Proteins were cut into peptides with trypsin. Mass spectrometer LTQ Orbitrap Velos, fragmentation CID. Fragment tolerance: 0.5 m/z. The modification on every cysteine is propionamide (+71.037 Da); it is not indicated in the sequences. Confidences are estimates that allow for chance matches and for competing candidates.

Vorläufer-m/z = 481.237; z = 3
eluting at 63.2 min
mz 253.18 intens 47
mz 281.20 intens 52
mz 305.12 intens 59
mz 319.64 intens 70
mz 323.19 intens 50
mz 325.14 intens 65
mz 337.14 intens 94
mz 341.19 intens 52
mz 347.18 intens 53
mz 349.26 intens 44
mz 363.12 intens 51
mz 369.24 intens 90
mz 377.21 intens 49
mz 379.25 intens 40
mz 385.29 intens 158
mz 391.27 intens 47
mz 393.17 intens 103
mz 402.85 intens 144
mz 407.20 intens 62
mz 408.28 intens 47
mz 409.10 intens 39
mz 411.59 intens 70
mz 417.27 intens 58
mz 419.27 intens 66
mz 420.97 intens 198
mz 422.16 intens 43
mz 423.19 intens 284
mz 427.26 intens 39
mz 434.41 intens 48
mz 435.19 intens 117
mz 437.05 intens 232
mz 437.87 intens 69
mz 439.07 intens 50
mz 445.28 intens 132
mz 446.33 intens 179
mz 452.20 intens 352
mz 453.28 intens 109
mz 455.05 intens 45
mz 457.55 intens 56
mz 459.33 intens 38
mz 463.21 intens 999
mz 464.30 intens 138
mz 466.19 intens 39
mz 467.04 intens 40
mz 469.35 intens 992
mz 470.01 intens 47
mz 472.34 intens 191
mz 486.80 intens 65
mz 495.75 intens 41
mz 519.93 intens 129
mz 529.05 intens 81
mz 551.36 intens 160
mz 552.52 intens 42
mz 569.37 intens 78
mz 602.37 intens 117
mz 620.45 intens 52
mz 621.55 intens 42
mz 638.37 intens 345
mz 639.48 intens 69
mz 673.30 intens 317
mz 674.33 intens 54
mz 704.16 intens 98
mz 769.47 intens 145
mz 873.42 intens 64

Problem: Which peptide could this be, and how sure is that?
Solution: QSAVSEAMSVFTGK
P(correct): 99%

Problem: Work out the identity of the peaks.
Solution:
mz,ion
305.12,y3
452.20,y4
551.36,y5
638.37,y6
769.47,y7
385.29,y7^2
420.97,y8^2
529.05,y10^2
602.37,b6
673.30,b7
337.14,b7^2
402.85,b8^2
446.33,b9^2
435.19,y4-NH3
519.93,y10-H2O^2
369.24,b4-NH3
445.28,a5
453.28,y4 iso1
552.52,y5 iso1
639.48,y6 iso1
674.33,b7 iso1

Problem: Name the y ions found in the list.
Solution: y3, y4, y5, y6, y7, y8 and y10.

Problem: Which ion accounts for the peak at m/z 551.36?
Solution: Peak at m/z 551.36, assigned y5: the last 5 residues (VFTGK), charge 1+.

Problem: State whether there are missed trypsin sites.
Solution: Count: 0.

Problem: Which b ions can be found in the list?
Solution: b6, b7, b8 and b9.